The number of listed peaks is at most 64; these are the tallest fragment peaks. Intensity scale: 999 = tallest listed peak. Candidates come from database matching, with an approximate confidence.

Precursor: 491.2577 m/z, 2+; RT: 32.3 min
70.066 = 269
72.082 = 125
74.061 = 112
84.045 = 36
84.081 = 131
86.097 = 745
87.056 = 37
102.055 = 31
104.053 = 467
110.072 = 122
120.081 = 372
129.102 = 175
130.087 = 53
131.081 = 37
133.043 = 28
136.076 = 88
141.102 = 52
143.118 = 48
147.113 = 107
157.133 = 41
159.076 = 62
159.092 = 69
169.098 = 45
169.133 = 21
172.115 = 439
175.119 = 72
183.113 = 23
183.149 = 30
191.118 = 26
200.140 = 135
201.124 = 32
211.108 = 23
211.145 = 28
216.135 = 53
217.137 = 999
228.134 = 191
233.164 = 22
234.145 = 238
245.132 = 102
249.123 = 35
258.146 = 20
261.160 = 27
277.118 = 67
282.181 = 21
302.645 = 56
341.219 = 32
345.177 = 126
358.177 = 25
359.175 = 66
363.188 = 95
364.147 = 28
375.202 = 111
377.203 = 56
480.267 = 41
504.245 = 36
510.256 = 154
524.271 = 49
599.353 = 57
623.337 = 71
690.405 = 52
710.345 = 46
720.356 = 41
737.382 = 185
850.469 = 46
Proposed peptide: MINLFESK
Posterior probability: 99%
Modifications: none; Monoisotopic mass: 980.5001 Da; Mass error: +0.8 ppm; Bonds covered: 7 of 7; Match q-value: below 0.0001; Protein match: Myoferlin (EmuJ_000825200, A0A068YBK7); Organism: Echinococcus multilocularis
Peak assignments:
84.045	immonium E-H2O
84.081	immonium K-NH3
86.097	immonium L/I
87.056	immonium N
102.055	immonium E
104.053	immonium M
120.081	immonium F
129.102	y1-H2O
130.087	y1-NH3
147.113	y1
200.140	int(IN-CO)
216.135	y2-H2O
217.137	a2
228.134	int(IN)
233.164	int(LF-CO)
234.145	y2
245.132	b2
249.123	int(FE-CO)
261.160	int(LF)
277.118	int(FE)
341.219	int(INL)
345.177	y3-H2O
359.175	b3
363.188	y3
364.147	int(FES)
375.202	int(NLF)
504.245	int(NLFE)
510.256	y4
623.337	y5
720.356	y6-NH3
737.382	y6
850.469	y7

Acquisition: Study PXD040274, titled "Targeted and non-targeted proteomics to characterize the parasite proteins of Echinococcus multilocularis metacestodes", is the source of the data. Origin (species): Echinococcus multilocularis. Sample conditions: material: metacestode vesicle tissue; method: nanoLC C18, Q Exactive, data-dependent label-free. Proteolytic enzyme: trypsin. Fragmentation type: HCD.